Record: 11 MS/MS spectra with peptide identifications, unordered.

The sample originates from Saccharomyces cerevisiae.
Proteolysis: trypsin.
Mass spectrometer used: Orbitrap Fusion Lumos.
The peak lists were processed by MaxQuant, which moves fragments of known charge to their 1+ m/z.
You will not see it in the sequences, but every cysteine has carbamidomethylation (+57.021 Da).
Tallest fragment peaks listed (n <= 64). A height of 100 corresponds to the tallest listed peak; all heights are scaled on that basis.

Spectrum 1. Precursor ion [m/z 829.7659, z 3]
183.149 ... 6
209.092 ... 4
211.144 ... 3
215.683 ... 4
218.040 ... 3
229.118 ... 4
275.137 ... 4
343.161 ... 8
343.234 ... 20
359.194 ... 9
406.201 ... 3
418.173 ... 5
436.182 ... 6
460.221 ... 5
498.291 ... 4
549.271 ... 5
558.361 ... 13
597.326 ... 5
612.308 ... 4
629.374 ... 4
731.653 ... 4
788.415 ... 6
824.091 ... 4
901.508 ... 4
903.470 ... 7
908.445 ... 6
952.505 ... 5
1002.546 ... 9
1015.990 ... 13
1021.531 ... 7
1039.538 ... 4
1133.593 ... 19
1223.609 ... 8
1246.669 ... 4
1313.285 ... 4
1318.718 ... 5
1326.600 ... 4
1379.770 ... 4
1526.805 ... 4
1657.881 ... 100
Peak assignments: {"y(5)": 558.361, "y(7) +DD": 788.415, "y(8) +L": 901.508, "y(9) +T": 1002.546, "y(10) +M": 1133.593, "y(11) +I": 1246.669, "y(18)^2": 952.505, "b(11)": 1039.538, "b(2)-17": 209.092, "b(10)-18": 908.445, "b(11)-18": 1021.531, "b(13)-18": 1223.609, "parent-17^3": 824.091, "internal-PGST": 343.161, "internal-GSTI": 359.194}
Top hit: QPGSTIVAGDIMAIMTLDDPSKVK
Certainty: probable, 90%
Alternatives: n/a
PTMs: none
Monoisotopic mass: 2486.2760 Da
Protein match: Acetyl-CoA carboxylase (ACC1, Q00955)
Species: Saccharomyces cerevisiae
Residues the ladder does not order: Q1-I6, V7-I11, M12-A13, P20-K24

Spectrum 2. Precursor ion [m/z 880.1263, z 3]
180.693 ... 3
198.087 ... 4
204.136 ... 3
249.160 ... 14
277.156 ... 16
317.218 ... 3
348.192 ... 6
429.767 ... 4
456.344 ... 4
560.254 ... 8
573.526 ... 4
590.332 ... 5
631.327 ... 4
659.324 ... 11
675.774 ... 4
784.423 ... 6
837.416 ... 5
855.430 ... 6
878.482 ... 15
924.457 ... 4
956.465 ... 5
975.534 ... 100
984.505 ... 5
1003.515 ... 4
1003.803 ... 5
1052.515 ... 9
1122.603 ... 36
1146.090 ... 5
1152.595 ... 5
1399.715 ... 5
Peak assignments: {"y(2) +GK": 204.136, "y(3) +L": 317.218, "y(8)": 878.482, "y(9) +P": 975.534, "y(10) +F": 1122.603, "y(21)^2": 1146.090, "b(2) +YI": 277.156, "b(3) +A": 348.192, "b(7)": 784.423, "a(2)": 249.160, "internal-PPYAM": 560.254, "internal-PPYAMV": 659.324}
Top hit: YIAPPLEMSSIQSVFPPYAMVLGK
Certainty: probable, 90%
Alternatives: n/a
PTMs: none
Monoisotopic mass: 2637.3587 Da
Protein match: Negative regulator of sporulation MDS3 (MDS3, P53094)
Species: Saccharomyces cerevisiae
Residues the ladder does not order: Y1-I2, P4-E7, M8-V14, P17-V21, G23-K24

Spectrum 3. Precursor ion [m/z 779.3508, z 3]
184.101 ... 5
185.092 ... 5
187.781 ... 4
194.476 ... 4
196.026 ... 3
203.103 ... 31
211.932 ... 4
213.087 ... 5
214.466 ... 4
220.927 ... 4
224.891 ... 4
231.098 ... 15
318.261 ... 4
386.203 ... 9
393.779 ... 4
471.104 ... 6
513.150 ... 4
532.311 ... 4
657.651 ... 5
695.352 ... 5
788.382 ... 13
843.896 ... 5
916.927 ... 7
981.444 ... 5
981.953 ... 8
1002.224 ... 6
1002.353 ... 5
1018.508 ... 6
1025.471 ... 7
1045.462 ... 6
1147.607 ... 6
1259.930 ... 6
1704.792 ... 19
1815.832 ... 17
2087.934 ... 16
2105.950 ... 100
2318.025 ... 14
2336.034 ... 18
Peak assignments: {"y(4)": 532.311, "y(8)": 1018.508, "y(11)^2 +NEK": 695.352, "y(13)^2 +GE": 788.382, "y(14) +E": 1704.792, "y(15)^2 +Q": 916.927, "y(16)^2 +E": 981.444, "y(18) +GS": 2105.950, "b(2) +TE": 231.098, "y(3)-18": 386.203, "y(14)-18^2": 843.896, "y(15)-17": 1815.832, "y(18)-18": 2087.934, "b(2)-18": 213.087, "a(2)": 203.103, "parent": 2336.034, "y(16)^2 isotope": 981.953}
Top hit: TEGSEQEGENEKDEEIKQEK
Certainty: probable, 90%
Alternatives: n/a
PTMs: none
Monoisotopic mass: 2335.0299 Da
Protein match: RNA polymerase II-associated protein 1 (PAF1, P38351)
Species: Saccharomyces cerevisiae
Residues the ladder does not order: T1-E2, G3-S4, G8-E9, N10-K12, D13-I16, K17-K20

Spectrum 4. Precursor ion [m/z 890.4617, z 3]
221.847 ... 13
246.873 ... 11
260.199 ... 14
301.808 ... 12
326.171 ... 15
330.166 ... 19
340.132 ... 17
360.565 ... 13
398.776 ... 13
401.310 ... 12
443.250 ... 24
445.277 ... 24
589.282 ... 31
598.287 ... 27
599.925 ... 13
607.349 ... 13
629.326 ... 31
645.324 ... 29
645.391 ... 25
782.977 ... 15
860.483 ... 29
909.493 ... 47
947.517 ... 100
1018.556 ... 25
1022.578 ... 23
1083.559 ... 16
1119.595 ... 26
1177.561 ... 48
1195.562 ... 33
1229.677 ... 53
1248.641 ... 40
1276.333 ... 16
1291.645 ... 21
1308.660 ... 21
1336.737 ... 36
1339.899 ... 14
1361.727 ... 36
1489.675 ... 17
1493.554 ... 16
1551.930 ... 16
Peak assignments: {"y(2) +LK": 260.199, "y(4) +AN": 445.277, "y(6) +SI": 645.391, "y(8) +SQ": 860.483, "y(9) +S": 947.517, "y(10) +A": 1018.556, "y(11) +T": 1119.595, "y(12) +E": 1248.641, "y(13) +I": 1361.727, "b(11)": 1195.562, "b(12) +I": 1308.660, "b(11)-18": 1177.561, "internal-SIIE": 443.250}
Top hit: YPTLISSTMNSIIETASSQSIANLK
Certainty: probable, 90%
Alternatives: n/a
PTMs: none
Monoisotopic mass: 2668.3629 Da
Protein match: Importin alpha re-exporter (CSE1, P33307)
Species: Saccharomyces cerevisiae
Residues the ladder does not order: Y1-S11, S18-Q19, S20-I21, A22-N23, L24-K25

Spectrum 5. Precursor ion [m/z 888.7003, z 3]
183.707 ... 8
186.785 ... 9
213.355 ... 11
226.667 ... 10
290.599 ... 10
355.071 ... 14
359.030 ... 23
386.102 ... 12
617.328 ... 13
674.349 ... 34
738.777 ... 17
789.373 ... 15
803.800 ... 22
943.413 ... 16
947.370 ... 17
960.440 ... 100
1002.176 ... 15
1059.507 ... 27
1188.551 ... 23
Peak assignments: {"y(6)": 617.328, "y(7) +G": 674.349, "y(8) +D": 789.373, "y(10) +GN": 960.440, "y(11) +V": 1059.507, "y(12) +E": 1188.551, "b(8)": 947.370, "b(13)^2": 738.777, "y(10)-17": 943.413}
Top hit: RKSDDDDDGNDNEEVGNDGPTANSK
Certainty: probable, 90%
Alternatives: n/a
PTMs: none
Monoisotopic mass: 2663.0815 Da
Protein match: Pre-tRNA-processing protein PTA1 (PTA1, Q01329)
Species: Saccharomyces cerevisiae
Residues the ladder does not order: R1-D8, G9-E13, G16-N17, P20-K25

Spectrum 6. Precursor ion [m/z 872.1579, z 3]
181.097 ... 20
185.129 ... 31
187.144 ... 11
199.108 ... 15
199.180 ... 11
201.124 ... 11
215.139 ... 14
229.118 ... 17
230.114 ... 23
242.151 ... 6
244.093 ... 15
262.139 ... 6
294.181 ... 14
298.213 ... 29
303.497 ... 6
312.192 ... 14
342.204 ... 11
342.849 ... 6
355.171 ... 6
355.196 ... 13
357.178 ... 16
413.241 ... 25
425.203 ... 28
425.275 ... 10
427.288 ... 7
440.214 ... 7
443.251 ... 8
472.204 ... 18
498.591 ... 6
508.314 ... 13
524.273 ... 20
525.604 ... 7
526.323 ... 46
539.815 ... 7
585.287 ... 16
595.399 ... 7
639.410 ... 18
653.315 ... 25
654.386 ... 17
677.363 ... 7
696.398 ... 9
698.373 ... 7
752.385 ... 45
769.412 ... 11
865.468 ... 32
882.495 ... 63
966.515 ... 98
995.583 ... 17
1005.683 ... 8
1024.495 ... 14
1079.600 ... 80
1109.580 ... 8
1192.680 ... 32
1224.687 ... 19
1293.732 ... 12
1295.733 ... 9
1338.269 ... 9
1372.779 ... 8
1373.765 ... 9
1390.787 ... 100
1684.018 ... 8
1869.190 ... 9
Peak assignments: {"y(2) +DK": 262.139, "y(3) +Y": 425.203, "y(4) +V": 524.273, "y(5) +E": 653.315, "y(6) +V": 752.385, "y(7) +I": 865.468, "y(8) +T": 966.515, "y(9) +I": 1079.600, "y(10) +L": 1192.680, "y(11) +T": 1293.732, "y(12) +P": 1390.787, "b(2) +IA": 185.129, "b(3) +L": 298.213, "b(5) +LD": 526.323, "b(6) +I": 639.410, "b(8) +QD": 882.495, "b(9) +I": 995.583, "b(11) +TQ": 1224.687, "y(12)-18": 1372.779, "y(12)-17": 1373.765, "b(5)-18": 508.314, "internal-PT-18": 181.097, "internal-IT-28": 187.144, "internal-PT": 199.108, "internal-LD-28": 201.124, "internal-IT": 215.139, "internal-LD": 229.118, "internal-TQ": 230.114, "internal-IQ": 242.151, "internal-QD": 244.093, "internal-PTL-18": 294.181, "internal-PTL": 312.192, "internal-LLD": 342.204, "internal-DIQ": 357.178, "internal-ALLD": 413.241, "internal-PTLI": 425.275, "internal-TIVE": 443.251, "internal-DIQD": 472.204}
Top hit: IALLDIQDITQPTLITIVEVYDK
Certainty: confident, 98%
Alternatives: n/a
PTMs: none
Monoisotopic mass: 2613.4517 Da
Protein match: Elongator complex protein 1 (IKI3, Q06706)
Species: Saccharomyces cerevisiae
Residues the ladder does not order: I1-A2, L4-D5, Q7-D8, T10-Q11, D22-K23

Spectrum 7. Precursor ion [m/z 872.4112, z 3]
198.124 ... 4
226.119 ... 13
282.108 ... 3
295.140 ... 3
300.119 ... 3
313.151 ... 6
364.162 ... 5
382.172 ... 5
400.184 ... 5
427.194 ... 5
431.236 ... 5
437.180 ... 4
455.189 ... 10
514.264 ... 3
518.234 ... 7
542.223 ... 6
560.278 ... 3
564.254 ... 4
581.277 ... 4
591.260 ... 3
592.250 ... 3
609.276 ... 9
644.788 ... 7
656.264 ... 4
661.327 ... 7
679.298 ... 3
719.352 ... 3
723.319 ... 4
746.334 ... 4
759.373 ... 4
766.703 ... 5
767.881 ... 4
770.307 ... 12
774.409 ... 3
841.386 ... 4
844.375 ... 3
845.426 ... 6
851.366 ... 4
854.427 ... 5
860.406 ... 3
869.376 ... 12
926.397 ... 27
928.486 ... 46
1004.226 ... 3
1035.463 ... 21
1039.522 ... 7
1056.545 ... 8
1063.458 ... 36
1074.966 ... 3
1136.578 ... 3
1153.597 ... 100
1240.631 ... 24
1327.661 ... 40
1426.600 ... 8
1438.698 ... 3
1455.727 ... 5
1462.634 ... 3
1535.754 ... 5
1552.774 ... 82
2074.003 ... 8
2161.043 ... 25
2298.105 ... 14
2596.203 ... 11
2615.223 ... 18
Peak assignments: {"y(3) +QQR": 431.236, "y(4) +E": 560.278, "y(5) +T": 661.327, "y(6) +L": 774.409, "y(8) +GP": 928.486, "y(9) +Q": 1056.545, "y(10) +P": 1153.597, "y(11) +S": 1240.631, "y(12) +S": 1327.661, "y(13) +Q": 1455.727, "y(14) +P": 1552.774, "y(15)^2 +H": 845.426, "y(19)": 2074.003, "y(20) +S": 2161.043, "y(21) +H": 2298.105, "y(21)^3": 766.703, "b(4)": 455.189, "b(5) +S": 542.223, "b(6) +N": 656.264, "b(7) +N": 770.307, "b(8) +V": 869.376, "b(9) +G": 926.397, "b(10) +H": 1063.458, "b(12)^2 +PQ": 644.788, "b(14) +SS": 1462.634, "b(16)^2 +PQ": 844.375, "y(9)-17": 1039.522, "y(10)-17": 1136.578, "y(13)-17": 1438.698, "y(13)-18^2": 719.352, "y(14)-17": 1535.754, "y(14)-18^2": 767.881, "b(3)-18": 300.119, "b(4)-18": 437.180, "b(8)-18": 851.366, "b(13)-18^2": 679.298, "a(4)": 427.194, "a(8)": 841.386, "a(10)": 1035.463, "parent": 2615.223, "internal-PQ-28": 198.124, "internal-PQ": 226.119, "internal-PQS-18": 295.140, "internal-PQS": 313.151, "internal-PQSS": 400.184}
Top hit: [+42.0106]-SSTHSNNVGHPQSSPQGPLTEQQR
Certainty: confident, 99%
Alternatives: n/a
PTMs: acetylation on the N-terminus
Monoisotopic mass: 2614.2120 Da
Protein match: Trafficking protein particle complex subunit 33 (TRS33, Q99394)
Species: Saccharomyces cerevisiae
Residues the ladder does not order: S1-T3, G17-P18, Q22-R24

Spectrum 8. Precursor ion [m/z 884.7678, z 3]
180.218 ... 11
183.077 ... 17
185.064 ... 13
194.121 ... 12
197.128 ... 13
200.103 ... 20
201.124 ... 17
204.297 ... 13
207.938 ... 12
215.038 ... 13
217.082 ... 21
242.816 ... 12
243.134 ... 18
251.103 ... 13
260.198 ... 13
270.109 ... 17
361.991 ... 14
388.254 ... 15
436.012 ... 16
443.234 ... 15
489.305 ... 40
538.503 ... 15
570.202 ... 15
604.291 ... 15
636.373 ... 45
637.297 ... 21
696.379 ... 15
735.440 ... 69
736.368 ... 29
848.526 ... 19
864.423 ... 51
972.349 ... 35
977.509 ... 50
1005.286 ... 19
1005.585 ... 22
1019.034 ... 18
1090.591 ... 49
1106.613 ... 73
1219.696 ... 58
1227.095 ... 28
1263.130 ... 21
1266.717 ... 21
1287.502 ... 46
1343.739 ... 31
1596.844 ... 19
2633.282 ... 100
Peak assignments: {"y(2) +LK": 260.198, "y(3) +Q": 388.254, "y(4) +T": 489.305, "y(5) +F": 636.373, "y(6) +V": 735.440, "y(7) +I": 848.526, "y(9) +EE": 1106.613, "y(10) +L": 1219.696, "y(21)^2": 1227.095, "b(2) +QA": 200.103, "b(2)-17": 183.077, "b(3)-17": 270.109, "b(9)-18": 972.349, "b(12)-18": 1287.502, "internal-LS": 201.124, "internal-LE": 243.134}
Top hit: QASSNEEEDLSDKLEEIVFTQLK
Certainty: probable, 90%
Alternatives: n/a
PTMs: none
Monoisotopic mass: 2651.2814 Da
Protein match: Cell morphogenesis protein PAG1 (TAO3, P40468)
Species: Saccharomyces cerevisiae
Residues the ladder does not order: Q1-A2, S3-K13, L22-K23

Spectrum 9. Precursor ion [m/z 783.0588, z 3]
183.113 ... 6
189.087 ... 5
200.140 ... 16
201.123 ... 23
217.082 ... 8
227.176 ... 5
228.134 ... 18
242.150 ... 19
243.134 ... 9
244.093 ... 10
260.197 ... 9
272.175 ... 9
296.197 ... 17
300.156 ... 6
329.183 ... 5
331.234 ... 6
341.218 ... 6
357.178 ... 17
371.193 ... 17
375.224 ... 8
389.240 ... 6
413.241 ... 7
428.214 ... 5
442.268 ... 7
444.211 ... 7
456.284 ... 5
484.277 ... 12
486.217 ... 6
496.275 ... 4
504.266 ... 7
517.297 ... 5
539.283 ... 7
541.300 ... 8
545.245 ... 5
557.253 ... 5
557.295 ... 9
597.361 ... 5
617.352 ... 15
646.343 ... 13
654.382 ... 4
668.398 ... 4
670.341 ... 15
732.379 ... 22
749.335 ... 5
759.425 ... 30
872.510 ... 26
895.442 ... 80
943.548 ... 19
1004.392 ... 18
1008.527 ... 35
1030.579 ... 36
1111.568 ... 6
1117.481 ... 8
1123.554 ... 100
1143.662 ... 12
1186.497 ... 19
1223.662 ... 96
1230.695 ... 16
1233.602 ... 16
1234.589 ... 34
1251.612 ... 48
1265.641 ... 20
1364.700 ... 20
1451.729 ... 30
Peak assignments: {"y(3) +IEK": 389.240, "y(4) +Q": 517.297, "y(5) +E": 646.343, "y(6) +I": 759.425, "y(7) +L": 872.510, "y(8) +A": 943.548, "y(9) +S": 1030.579, "y(10) +L": 1143.662, "y(11) +S": 1230.695, "y(21)^2": 1123.554, "b(2) +TD": 217.082, "b(10)": 1004.392, "b(11) +I": 1117.481, "b(12)-18": 1186.497, "a(2)": 189.087, "internal-IEQ": 371.193, "internal-LIEQ": 484.277}
Top hit: TDGDGSNKDNISLSALIEQIEK
Certainty: confident, 99%
Alternatives: n/a
PTMs: none
Monoisotopic mass: 2346.1551 Da
Protein match: Tyrosine-protein phosphatase 3 (PTP3, P40048)
Species: Saccharomyces cerevisiae
Residues the ladder does not order: G3-N10, I20-K22

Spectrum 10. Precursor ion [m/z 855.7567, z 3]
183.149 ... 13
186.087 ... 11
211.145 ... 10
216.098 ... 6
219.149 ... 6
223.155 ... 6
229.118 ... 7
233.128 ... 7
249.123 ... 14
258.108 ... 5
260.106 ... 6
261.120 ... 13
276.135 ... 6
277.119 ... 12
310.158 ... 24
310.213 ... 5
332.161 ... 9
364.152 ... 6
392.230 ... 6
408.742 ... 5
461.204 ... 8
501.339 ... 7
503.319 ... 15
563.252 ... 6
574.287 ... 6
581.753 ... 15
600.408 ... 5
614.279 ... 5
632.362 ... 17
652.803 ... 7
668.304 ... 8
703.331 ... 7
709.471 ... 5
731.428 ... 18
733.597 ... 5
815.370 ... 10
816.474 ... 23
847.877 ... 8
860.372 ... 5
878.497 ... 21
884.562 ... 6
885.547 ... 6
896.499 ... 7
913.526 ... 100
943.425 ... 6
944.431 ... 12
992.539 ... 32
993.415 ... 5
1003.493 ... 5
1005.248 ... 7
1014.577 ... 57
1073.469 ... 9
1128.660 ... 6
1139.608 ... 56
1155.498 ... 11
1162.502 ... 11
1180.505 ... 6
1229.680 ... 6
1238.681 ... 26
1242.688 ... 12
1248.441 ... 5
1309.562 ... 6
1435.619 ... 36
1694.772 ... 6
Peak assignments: {"y(5)": 503.319, "y(6) +E": 632.362, "y(7) +V": 731.428, "y(8) +F": 878.497, "y(9) +N": 992.539, "y(10) +F": 1139.608, "y(11) +V": 1238.681, "b(2) +FE": 277.119, "b(11)": 1180.505, "b(11)-18": 1162.502, "b(12)-18": 1309.562, "a(2)": 249.123}
Top hit: FEAQSSSIENSFVFNFVEGSLVK
Certainty: probable, 90%
Alternatives: n/a
PTMs: none
Monoisotopic mass: 2564.2435 Da
Protein match: Midasin (MDN1, Q12019)
Species: Saccharomyces cerevisiae
Residues the ladder does not order: F1-E2, A3-S11, G19-K23

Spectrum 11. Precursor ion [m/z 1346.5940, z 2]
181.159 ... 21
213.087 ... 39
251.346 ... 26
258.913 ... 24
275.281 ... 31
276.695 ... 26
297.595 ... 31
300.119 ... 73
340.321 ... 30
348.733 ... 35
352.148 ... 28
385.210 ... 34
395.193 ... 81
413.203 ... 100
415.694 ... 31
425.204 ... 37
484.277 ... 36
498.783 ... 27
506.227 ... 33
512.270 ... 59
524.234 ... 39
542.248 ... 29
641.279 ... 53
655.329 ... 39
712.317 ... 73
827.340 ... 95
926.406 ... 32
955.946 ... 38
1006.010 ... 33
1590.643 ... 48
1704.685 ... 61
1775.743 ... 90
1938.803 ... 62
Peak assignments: {"y(3) +YKD": 425.204, "y(5) +SE": 641.279, "y(6) +A": 712.317, "y(7) +D": 827.340, "y(8) +V": 926.406, "y(14)": 1590.643, "y(15) +N": 1704.685, "y(16) +A": 1775.743, "y(17) +Y": 1938.803, "b(5)": 542.248, "b(6) +I": 655.329, "b(5)-18": 524.234, "internal-PD": 213.087, "internal-PDS": 300.119, "internal-PDSI": 413.203, "internal-PDSIV": 512.270}
Top hit: LEPDSIVYANGESDEFVDASEYKD
Certainty: probable, 90%
Alternatives: n/a
PTMs: none
Monoisotopic mass: 2691.1712 Da
Protein match: U3 small nucleolar RNA-associated protein 9 (UTP9, P38882)
Species: Saccharomyces cerevisiae
Residues the ladder does not order: L1-S5, G11-F16, S20-E21, Y22-D24